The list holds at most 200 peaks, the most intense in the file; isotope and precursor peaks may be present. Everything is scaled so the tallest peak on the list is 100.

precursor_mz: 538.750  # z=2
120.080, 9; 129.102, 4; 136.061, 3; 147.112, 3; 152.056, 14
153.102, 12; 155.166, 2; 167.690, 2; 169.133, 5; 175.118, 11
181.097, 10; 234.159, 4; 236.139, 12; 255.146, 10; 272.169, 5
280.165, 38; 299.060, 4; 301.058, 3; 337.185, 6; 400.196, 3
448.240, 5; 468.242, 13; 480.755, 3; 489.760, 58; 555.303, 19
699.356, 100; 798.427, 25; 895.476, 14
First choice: T[+79.9663]PVGSPWPR
Probability correct: 99%
Mods: phosphorylation on T1; Formula: C46H70N13O15P; Explained intensity: 76%; Protein match: Ras-related protein Rab-34, isoform NARR (RAB34, P0DI83); Measured neutral mass: 1075.485 Da
Peak labels: y1 (175.118), b2-H3PO4 (181.097), y2-NH3 (255.146), y2 (272.169), b3-H3PO4 (280.165), b4-H3PO4 (337.185), y8++ (448.240), precursor-H3PO4++ (489.760), y4 (555.303), y6 (699.356), y7 (798.427), y8 (895.476)

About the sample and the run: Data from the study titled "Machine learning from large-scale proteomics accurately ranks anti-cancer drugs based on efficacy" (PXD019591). The sample was taken from Homo sapiens. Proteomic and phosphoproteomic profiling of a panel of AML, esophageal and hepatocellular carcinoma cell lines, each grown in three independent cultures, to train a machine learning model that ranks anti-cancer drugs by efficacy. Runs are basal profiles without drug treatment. Conditions of this sample: material: cancer cell line. enzyme=trypsin. Source instrument: Q Exactive Plus.